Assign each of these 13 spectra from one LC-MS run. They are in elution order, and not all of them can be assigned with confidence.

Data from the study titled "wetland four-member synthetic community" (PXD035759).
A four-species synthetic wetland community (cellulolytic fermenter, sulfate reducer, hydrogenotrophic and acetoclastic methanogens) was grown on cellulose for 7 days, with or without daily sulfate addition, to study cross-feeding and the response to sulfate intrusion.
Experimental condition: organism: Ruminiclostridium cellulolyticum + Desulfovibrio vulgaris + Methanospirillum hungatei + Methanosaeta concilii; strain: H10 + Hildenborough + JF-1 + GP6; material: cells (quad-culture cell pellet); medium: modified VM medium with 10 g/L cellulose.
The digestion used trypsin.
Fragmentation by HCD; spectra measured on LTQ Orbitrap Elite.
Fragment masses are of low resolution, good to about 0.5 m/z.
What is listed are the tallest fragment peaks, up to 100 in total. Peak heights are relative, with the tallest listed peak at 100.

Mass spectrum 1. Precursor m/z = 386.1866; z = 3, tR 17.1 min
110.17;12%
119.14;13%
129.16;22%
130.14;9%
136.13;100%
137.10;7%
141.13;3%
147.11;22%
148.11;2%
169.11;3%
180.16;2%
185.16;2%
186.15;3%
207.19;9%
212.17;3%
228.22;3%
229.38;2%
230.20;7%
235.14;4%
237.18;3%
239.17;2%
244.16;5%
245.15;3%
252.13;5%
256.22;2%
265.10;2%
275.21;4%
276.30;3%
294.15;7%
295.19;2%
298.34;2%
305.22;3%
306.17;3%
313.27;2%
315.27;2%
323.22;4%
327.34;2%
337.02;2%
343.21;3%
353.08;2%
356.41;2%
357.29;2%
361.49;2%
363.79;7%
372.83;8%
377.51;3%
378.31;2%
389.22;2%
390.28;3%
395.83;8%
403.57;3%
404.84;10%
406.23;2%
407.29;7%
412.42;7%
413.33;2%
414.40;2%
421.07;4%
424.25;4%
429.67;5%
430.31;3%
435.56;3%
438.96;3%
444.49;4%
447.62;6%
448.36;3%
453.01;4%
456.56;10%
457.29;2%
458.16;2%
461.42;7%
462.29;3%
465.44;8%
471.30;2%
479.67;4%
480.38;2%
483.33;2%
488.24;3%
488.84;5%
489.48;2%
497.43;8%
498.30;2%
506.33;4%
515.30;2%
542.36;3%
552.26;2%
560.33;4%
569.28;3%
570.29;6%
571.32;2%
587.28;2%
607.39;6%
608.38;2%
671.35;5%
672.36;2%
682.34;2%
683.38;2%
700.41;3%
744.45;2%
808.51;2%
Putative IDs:
1. YANHTYLM(+15.99)K (prob. 0.99)
Precursor error: -0.3 ppm | Cleavages seen: 6 of 8 | Taxon: Ruminiclostridium cellulolyticum
Assigned peaks:
110.17: H immonium
129.16: y1-H2O
136.13: Y immonium
147.11: y1
207.19: a2
235.14: b2
404.84: y6(2+)
407.29: y3
570.29: y4
571.32: y4+i
587.28: b5
671.35: y5
672.36: y5+i

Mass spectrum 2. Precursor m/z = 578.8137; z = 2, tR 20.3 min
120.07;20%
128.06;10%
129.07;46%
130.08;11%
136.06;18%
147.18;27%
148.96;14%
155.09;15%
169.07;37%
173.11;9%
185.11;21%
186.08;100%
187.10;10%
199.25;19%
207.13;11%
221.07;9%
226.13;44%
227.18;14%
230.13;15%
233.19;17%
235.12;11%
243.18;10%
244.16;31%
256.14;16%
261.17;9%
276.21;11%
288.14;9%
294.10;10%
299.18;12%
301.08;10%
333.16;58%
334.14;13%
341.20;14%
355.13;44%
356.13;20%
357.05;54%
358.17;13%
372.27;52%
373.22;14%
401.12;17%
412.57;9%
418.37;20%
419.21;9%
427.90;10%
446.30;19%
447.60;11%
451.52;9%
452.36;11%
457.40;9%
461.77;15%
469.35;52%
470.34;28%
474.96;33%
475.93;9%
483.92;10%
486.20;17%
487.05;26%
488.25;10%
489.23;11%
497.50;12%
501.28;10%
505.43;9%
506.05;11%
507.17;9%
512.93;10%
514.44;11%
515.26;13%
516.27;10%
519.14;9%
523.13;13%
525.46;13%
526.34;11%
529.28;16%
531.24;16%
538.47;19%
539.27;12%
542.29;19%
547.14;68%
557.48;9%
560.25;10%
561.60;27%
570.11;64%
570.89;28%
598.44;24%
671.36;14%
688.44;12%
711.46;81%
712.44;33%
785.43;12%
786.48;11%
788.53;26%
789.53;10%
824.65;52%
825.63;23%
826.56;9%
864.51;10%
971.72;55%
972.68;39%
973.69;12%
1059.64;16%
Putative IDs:
1. DGAPEKLAEVK (prob. 0.50)
Assigned peaks:
147.18: y1
155.09: b2-H2O
173.11: b2
226.13: b3-H2O
244.16: b3
341.20: b4
446.30: y4
570.11: p-H2O(2+)
598.44: b6
711.46: b7
712.44: b7+i

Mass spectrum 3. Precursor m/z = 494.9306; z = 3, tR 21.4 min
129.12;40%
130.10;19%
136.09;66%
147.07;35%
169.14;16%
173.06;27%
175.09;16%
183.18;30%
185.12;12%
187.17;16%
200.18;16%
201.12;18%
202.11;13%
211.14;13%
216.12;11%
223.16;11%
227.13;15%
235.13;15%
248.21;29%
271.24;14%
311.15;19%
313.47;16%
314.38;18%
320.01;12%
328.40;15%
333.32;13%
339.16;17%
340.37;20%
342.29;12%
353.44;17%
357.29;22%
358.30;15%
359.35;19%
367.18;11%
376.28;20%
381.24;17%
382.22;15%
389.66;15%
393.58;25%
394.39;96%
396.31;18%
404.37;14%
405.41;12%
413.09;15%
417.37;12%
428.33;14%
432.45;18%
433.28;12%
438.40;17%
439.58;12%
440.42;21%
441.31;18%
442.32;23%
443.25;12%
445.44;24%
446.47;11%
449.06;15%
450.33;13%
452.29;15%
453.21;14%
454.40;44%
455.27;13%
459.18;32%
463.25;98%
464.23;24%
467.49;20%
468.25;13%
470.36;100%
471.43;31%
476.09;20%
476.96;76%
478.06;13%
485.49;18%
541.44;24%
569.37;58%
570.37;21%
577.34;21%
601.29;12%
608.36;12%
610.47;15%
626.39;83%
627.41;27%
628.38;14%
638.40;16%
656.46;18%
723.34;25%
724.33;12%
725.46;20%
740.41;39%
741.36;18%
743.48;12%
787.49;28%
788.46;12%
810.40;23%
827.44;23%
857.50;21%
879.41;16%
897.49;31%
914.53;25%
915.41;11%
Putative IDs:
1. KLDLVSSNYSQTK (prob. 0.99)
Precursor error: -1.8 ppm | Cleavages seen: 10 of 12 | Taxon: Ruminiclostridium cellulolyticum
Assigned peaks:
129.12: y1-H2O
136.09: Y immonium
147.07: y1
248.21: y2
357.29: b3
376.28: y3
452.29: b4-H2O
463.25: y4
464.23: y4+i
470.36: b4
471.43: b4+i
569.37: b5
570.37: b5+i
608.36: y5-H2O
626.39: y5
627.41: y5+i
656.46: b6
740.41: y6
741.36: y6+i
743.48: b7
827.44: y7
857.50: b8
914.53: y8
915.41: y8+i

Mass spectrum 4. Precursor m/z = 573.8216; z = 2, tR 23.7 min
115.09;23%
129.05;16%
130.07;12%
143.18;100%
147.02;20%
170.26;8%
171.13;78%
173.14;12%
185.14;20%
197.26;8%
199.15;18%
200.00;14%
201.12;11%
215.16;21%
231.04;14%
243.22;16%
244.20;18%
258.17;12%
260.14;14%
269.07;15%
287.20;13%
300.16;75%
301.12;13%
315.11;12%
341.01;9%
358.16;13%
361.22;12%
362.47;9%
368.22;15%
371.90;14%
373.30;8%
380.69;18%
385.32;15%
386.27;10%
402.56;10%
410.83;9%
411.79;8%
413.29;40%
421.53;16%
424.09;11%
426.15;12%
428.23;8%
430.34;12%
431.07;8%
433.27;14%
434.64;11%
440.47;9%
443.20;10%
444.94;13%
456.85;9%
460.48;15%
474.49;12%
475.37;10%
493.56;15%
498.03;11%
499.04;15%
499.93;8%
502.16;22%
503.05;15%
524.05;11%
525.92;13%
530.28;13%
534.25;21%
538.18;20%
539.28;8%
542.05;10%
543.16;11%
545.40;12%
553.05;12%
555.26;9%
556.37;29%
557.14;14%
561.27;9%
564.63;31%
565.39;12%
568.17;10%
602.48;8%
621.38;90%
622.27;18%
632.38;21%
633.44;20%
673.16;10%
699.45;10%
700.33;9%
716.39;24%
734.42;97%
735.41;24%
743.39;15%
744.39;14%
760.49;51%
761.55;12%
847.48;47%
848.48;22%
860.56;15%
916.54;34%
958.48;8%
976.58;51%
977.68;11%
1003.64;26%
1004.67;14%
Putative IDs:
1. GIEIISTGGTAK (prob. 0.99)
Precursor error: -0.5 ppm | Cleavages seen: 6 of 11 | Taxon: Ruminiclostridium cellulolyticum
Assigned peaks:
143.18: a2
171.13: b2
300.16: b3
413.29: b4
433.27: y5
534.25: y6
564.63: p-H2O(2+)
621.38: y7
622.27: y7+i
716.39: y8-H2O
734.42: y8
735.41: y8+i
847.48: y9
848.48: y9+i
958.48: y10-H2O
976.58: y10
977.68: y10+i

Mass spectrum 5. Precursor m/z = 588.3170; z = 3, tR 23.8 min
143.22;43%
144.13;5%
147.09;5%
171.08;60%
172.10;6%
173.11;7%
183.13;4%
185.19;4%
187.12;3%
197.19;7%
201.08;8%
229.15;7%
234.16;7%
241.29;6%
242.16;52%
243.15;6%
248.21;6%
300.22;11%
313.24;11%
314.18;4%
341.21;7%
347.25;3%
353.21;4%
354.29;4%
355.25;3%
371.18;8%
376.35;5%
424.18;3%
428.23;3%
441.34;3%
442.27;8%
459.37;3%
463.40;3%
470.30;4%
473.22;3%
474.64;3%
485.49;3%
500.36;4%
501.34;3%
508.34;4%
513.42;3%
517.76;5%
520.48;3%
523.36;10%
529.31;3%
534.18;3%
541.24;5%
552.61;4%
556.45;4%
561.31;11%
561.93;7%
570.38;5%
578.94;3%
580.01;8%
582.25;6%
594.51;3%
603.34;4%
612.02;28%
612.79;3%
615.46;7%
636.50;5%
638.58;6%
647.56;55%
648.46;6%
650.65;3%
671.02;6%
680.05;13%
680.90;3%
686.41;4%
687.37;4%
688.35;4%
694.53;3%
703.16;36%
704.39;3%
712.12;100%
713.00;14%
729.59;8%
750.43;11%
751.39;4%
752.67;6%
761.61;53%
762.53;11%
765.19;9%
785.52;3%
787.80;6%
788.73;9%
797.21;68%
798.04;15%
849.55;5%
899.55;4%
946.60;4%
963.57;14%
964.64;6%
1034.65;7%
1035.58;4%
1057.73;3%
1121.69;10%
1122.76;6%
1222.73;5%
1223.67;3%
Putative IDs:
1. GLAVEATSANVNIM(+15.99)KTK (prob. 0.99)
Precursor error: -0.2 ppm | Cleavages seen: 15 of 16 | Taxon: Ruminiclostridium cellulolyticum
Assigned peaks:
143.22: a2
147.09: y1
171.08: b2
242.16: b3
248.21: y2
313.24: a4
341.21: b4
376.35: y3
442.27: a5
470.30: b5
523.36: y4
541.24: b6
561.31: y10(2+)
612.02: y11(2+) or b13-H2O(2+)
636.50: y5
647.56: y12(2+)
712.12: y13(2+)
729.59: b8
750.43: y6
751.39: y6+i
761.61: y14(2+)
797.21: y15(2+)
849.55: y7
963.57: y8
964.64: y8+i
1034.65: y9
1035.58: y9+i
1121.69: y10
1122.76: y10+i

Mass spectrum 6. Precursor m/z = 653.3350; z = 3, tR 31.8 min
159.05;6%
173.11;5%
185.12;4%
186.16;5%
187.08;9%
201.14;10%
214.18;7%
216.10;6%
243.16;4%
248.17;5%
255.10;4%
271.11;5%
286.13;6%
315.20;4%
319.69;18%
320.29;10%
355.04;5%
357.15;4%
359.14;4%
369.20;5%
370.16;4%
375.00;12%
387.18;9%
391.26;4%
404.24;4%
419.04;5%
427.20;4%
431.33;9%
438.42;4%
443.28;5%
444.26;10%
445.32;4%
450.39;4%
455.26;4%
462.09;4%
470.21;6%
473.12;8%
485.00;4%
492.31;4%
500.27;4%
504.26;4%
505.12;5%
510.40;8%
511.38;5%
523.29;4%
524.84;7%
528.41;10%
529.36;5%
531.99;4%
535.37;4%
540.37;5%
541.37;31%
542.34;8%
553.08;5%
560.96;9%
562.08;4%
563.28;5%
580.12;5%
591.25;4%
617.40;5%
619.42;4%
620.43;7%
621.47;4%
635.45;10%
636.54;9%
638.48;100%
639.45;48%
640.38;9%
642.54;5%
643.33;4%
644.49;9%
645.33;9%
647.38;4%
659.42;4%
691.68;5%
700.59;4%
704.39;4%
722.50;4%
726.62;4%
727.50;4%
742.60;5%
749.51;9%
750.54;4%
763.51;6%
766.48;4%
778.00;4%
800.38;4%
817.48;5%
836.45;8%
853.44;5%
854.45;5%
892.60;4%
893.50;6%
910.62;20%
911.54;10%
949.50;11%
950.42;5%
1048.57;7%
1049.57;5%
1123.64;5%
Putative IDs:
1. ADVTTM(+15.99)SINVGSQPPPVTK (prob. 0.99)
Precursor error: +0.3 ppm | Cleavages seen: 13 of 18 | Taxon: Ruminiclostridium cellulolyticum
Assigned peaks:
187.08: b2
248.17: y2
286.13: b3
319.69: y6(2+)
369.20: b4-H2O
387.18: b4
444.26: y4
445.32: y4+i
541.37: y5
542.34: y5+i
620.43: y6-H2O
635.45: b6
638.48: y6
639.45: y6+i
704.39: b7-H2O
749.51: y7-NH3
750.54: y7-NH3+i
766.48: y7
853.44: y8
910.62: y9
911.54: y9+i
949.50: b9
950.42: b9+i
1048.57: b10
1049.57: b10+i
1123.64: y11

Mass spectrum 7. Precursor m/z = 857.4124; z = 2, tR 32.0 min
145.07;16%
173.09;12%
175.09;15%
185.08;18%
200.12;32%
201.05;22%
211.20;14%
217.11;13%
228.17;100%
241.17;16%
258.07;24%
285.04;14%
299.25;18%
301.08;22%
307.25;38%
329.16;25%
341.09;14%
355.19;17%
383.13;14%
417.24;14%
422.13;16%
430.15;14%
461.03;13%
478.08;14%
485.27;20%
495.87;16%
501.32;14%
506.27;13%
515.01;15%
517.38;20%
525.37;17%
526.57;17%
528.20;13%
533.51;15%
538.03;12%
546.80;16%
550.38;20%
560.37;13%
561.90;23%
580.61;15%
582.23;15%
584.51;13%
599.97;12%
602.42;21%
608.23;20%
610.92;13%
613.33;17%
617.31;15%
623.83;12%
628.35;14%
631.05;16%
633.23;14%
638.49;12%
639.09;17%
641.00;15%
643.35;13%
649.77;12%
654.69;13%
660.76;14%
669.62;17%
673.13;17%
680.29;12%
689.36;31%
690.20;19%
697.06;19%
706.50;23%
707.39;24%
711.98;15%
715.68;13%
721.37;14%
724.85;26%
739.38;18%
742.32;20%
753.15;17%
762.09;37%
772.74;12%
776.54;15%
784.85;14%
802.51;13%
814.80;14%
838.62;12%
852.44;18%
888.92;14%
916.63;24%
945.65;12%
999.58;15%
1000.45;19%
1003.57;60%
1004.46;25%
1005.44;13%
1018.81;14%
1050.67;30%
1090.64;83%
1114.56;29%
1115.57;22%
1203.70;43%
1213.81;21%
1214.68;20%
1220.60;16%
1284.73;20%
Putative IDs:
1. TAQEAVDFMIADM(+15.99)KK (prob. 0.99)
Precursor error: -0.6 ppm | Cleavages seen: 10 of 14 | Taxon: Ruminiclostridium cellulolyticum
Assigned peaks:
145.07: a2
173.09: b2
301.08: b3
422.13: y3
430.15: b4
501.32: b5
582.23: b6-H2O
608.23: y5
721.37: y6
852.44: y7
999.58: y8
1114.56: y9
1115.57: y9+i
1213.81: y10
1284.73: y11

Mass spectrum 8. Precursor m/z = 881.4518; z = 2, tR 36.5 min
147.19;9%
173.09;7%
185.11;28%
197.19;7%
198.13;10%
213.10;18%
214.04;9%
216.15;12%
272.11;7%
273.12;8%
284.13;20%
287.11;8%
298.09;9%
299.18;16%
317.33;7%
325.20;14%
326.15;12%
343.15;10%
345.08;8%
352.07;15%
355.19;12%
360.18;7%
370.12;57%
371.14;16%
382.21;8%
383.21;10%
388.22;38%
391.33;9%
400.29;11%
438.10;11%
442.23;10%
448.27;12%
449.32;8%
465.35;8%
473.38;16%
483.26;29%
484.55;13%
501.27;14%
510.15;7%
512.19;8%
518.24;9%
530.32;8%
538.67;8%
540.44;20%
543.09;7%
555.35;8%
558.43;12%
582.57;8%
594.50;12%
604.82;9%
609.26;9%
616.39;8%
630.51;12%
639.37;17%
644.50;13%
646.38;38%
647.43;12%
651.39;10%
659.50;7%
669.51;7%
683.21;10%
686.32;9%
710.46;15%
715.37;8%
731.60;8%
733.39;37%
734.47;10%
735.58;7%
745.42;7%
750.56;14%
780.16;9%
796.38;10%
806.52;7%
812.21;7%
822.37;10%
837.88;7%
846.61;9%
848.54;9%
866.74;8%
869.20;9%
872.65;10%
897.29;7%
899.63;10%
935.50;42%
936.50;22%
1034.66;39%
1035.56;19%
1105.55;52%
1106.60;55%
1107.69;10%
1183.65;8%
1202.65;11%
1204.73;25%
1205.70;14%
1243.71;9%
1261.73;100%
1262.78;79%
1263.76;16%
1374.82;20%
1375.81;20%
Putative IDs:
1. TGGTAIGVAVSDSPTGPFK (prob. 0.99)
Precursor error: -3.1 ppm | Cleavages seen: 14 of 18 | Taxon: Ruminiclostridium cellulolyticum
Assigned peaks:
147.19: y1
198.13: b3-H2O
216.15: b3
299.18: b4-H2O
317.33: b4
360.18: a5
370.12: b5-H2O
371.14: b5-H2O+i
388.22: b5
391.33: y3
448.27: y4
473.38: a6
483.26: b6-H2O
501.27: b6
530.32: a7
558.43: b7
639.37: b8-H2O
646.38: y6
647.43: y6+i
710.46: b9-H2O
715.37: y7-H2O
733.39: y7
734.47: y7+i
848.54: y8
872.65: p-H2O(2+)
935.50: y9
936.50: y9+i
1034.66: y10
1035.56: y10+i
1105.55: y11
1204.73: y12
1205.70: y12+i
1243.71: y13-H2O
1261.73: y13
1262.78: y13+i
1374.82: y14
1375.81: y14+i

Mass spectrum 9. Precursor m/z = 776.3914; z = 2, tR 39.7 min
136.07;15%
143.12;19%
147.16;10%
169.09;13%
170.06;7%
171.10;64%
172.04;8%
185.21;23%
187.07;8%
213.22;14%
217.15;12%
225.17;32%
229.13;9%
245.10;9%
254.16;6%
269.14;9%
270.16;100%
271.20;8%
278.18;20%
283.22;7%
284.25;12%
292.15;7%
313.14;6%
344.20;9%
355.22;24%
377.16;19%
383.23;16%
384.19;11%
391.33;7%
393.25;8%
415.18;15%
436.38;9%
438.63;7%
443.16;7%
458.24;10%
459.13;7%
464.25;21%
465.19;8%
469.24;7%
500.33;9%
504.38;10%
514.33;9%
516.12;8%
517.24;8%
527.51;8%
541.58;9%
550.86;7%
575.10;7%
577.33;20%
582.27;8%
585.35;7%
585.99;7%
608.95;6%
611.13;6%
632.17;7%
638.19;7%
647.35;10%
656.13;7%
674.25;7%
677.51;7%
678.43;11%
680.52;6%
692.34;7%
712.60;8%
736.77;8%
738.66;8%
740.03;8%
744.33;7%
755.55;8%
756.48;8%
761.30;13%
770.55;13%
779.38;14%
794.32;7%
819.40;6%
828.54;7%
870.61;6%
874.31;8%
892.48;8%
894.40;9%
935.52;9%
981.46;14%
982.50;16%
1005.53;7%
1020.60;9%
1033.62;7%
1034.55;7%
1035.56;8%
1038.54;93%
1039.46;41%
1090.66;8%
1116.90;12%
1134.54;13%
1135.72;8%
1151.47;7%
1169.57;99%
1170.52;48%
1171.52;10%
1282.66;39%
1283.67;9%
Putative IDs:
1. VAVIMGSDSDLSVMK (prob. 0.99)
Precursor error: -0.1 ppm | Cleavages seen: 13 of 14 | Taxon: Ruminiclostridium cellulolyticum
Assigned peaks:
143.12: a2
147.16: y1
171.10: b2
270.16: b3
278.18: y2
355.22: a4
377.16: y3
383.23: b4
464.25: y4
465.19: y4+i
514.33: b5
577.33: y5
585.35: y11(2+)
674.25: y6-H2O
692.34: y6
779.38: y7
894.40: y8
981.46: y9
1038.54: y10
1039.46: y10+i
1151.47: y11-H2O
1169.57: y11
1170.52: y11+i
1282.66: y12
1283.67: y12+i

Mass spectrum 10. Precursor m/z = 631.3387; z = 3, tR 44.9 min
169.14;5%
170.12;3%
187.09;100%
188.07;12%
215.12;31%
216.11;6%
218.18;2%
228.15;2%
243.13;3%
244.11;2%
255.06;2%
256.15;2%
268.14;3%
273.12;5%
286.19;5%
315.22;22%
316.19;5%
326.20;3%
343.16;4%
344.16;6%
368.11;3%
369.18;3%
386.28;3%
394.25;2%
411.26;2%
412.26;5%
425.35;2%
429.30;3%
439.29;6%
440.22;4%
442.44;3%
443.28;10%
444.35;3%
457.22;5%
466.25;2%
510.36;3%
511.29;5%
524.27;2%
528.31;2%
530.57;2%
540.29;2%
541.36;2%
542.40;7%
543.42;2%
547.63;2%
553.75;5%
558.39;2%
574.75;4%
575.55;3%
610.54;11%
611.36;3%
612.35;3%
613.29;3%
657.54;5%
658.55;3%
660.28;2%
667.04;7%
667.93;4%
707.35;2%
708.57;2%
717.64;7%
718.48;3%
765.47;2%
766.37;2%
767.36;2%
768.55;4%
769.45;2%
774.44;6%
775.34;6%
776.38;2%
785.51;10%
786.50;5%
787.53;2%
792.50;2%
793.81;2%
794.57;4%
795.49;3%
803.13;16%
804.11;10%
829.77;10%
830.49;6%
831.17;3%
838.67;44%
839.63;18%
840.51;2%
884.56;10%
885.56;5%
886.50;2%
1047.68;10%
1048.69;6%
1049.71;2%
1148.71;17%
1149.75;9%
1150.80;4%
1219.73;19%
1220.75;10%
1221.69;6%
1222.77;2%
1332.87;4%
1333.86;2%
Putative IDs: no peptide assigned

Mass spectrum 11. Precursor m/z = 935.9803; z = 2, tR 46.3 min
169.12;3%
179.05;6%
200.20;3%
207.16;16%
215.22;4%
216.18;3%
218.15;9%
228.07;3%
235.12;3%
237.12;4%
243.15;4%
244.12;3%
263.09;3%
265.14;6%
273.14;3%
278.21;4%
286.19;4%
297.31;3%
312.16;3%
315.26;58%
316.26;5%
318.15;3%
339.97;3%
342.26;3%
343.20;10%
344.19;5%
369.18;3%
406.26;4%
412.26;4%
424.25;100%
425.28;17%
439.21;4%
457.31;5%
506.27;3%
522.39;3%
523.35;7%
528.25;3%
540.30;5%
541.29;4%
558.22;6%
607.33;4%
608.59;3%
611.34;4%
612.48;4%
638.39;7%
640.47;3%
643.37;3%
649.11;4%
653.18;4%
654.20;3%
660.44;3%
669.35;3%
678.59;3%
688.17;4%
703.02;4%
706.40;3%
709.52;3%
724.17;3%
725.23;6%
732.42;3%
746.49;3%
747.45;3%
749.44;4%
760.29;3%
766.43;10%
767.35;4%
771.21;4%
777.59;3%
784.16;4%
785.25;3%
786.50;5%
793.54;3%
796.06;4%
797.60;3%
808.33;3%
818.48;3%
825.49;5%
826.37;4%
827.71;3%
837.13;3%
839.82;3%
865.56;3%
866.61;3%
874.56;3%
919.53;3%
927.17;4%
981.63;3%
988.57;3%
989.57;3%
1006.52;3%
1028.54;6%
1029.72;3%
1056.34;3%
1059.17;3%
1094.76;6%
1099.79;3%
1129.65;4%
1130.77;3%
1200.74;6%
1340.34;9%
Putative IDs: no reliable match

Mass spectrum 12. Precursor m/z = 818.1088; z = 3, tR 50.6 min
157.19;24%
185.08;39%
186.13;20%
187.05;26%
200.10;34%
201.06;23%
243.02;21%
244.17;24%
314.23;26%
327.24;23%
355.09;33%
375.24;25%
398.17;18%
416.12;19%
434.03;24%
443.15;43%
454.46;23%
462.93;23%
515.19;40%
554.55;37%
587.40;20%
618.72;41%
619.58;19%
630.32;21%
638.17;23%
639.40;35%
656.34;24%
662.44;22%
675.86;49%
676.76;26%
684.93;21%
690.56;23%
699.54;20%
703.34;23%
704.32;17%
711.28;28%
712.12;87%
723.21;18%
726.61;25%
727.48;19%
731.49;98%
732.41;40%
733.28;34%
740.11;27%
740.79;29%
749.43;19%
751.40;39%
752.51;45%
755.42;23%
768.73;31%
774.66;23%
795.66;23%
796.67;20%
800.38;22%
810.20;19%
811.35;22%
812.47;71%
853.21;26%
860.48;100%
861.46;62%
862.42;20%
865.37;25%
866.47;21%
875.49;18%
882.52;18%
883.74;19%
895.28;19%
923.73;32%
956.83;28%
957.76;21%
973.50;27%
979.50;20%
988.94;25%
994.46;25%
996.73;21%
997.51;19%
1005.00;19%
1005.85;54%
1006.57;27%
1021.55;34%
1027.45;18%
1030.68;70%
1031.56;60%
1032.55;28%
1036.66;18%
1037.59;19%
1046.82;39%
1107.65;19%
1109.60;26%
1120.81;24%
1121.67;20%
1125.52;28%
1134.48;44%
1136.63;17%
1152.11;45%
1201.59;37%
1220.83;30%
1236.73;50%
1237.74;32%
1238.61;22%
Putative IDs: unassigned

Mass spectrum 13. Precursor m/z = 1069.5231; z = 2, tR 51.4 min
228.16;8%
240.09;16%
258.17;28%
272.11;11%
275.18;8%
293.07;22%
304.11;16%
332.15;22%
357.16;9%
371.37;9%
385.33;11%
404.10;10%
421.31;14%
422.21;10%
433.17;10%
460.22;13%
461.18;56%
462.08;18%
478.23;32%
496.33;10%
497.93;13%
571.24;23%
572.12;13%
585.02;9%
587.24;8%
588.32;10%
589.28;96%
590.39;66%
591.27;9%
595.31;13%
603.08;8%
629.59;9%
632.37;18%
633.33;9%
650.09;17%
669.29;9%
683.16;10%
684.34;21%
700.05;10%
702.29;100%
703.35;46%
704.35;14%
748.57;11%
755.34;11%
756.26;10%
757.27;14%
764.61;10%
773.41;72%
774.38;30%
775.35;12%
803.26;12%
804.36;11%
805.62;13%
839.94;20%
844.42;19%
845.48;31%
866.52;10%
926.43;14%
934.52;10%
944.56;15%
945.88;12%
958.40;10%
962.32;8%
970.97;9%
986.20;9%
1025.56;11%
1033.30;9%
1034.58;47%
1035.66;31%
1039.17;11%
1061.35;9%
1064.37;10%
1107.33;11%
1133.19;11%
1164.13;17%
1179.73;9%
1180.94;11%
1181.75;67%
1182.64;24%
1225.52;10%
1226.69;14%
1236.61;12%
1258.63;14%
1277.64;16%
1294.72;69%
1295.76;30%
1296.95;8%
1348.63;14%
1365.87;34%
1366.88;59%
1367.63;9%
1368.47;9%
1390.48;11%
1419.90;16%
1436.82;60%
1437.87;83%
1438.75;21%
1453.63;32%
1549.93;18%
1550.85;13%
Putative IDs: no peptide assigned